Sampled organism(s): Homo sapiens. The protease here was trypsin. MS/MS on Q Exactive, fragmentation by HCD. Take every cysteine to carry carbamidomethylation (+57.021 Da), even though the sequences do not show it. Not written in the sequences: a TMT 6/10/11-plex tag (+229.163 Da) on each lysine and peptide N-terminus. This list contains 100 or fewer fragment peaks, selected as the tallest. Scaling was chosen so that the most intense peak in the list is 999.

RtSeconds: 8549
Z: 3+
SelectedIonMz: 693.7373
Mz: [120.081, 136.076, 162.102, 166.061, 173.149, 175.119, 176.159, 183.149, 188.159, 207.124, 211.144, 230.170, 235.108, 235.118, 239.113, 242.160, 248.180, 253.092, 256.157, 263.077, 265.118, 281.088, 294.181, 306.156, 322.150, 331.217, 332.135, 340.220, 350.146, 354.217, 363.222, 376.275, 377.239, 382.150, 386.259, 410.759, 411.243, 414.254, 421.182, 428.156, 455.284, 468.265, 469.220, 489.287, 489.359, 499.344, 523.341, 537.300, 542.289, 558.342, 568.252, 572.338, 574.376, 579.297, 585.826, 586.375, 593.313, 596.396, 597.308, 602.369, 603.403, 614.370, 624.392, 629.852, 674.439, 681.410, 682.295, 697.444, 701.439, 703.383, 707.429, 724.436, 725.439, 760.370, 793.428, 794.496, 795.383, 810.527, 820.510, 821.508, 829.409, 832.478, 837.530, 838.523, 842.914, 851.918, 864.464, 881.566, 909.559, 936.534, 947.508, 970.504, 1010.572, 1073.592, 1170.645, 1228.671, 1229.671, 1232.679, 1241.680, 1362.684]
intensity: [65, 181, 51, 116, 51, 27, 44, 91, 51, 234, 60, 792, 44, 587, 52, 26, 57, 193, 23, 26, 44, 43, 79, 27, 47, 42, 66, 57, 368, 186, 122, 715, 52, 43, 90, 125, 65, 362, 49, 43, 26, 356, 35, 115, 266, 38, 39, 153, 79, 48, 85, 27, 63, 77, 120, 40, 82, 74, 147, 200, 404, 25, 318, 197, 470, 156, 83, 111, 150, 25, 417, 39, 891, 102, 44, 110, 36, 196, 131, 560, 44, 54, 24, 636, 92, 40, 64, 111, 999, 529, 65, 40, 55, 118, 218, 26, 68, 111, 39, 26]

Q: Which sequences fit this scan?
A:
* PSPLTLAPHDFANIK: 99%

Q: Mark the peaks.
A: 909.559 [b7], 725.439 [b5], 230.170 [tag ion], 376.275 [y1], 838.523 [b6], 235.118 [internal-PH], 821.508 [y5], 936.534 [y6], 674.439 [y4], 707.429 [b5-H2O], 603.403 [y3], 350.146 [internal-PHD], 414.254 [b2], 624.392 [b4], 489.359 [y2], 207.124 [internal-PH-CO], 1170.645 [y8], 629.852 [b10++], 810.527 [a6], 253.092 [internal-HD], 537.300 [y7++], 820.510 [b6-H2O], 585.826 [y8++], 1073.592 [y7], 881.566 [a7], 697.444 [a5], 183.149 [internal-PL-CO], 386.259 [a2], 568.252 [internal-PHDFA], 682.295 [internal-PHDFAN], 596.396 [a4], 120.081 [immonium F], 211.144 [internal-PL], 421.182 [internal-APHD], 586.375 [y3-NH3], 1241.680 [y9], 572.338 [b9++], 306.156 [internal-APH], 703.383 [b11++]

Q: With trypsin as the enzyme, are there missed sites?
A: Zero.